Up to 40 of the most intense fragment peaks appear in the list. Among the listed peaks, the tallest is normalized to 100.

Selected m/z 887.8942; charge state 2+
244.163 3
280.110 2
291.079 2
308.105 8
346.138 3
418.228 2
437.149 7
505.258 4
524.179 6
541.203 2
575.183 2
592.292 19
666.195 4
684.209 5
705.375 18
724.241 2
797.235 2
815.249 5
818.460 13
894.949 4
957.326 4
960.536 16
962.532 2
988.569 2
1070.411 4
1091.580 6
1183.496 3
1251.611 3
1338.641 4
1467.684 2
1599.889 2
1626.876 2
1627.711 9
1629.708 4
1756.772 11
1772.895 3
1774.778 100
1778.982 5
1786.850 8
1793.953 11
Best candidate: FC[Carbamidomethyl]ESC[Carbamidomethyl]MAALLSSSSPK
Match confidence: 0.99
Modified residues: carbamidomethylation on C2 and carbamidomethylation on C5; Formula: C73H119N19O26S3; Precursor error: +0.2 ppm; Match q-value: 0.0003; Protein: TNF receptor-associated factor 3 (Traf3, Q60803); Taxon: Mus musculus; Stretches of unproven order: P15-K16
Peak annotations:
244.163 → y2
418.228 → y4
505.258 → y5
592.292 → y6
705.375 → y7
818.460 → y8
960.536 → y10
1091.580 → y11
1251.611 → y12
1338.641 → y13
1467.684 → y14
1627.711 → y15
308.105 → b2
437.149 → b3
524.179 → b4
684.209 → b5
815.249 → b6
957.326 → b8
1070.411 → b9
1183.496 → b10
666.195 → b5-H2O
797.235 → b6-H2O
280.110 → a2
1774.778 → precursor

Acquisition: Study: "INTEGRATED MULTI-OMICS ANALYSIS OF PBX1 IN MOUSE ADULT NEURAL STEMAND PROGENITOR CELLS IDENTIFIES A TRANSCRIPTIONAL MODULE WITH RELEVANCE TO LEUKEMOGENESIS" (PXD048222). The sample under study is from Mus musculus. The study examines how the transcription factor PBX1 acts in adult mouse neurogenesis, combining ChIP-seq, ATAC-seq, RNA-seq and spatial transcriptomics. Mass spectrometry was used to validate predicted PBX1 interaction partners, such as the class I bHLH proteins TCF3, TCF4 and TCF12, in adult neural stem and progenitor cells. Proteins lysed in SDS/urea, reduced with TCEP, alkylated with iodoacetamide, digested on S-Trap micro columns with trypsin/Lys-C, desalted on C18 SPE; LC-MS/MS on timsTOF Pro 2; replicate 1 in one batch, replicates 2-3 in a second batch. Digested with trypsin. Data were collected on timsTOF Pro 2. Peaks come from MaxQuant's processed lists, in which most multiply charged fragments are given as 1+.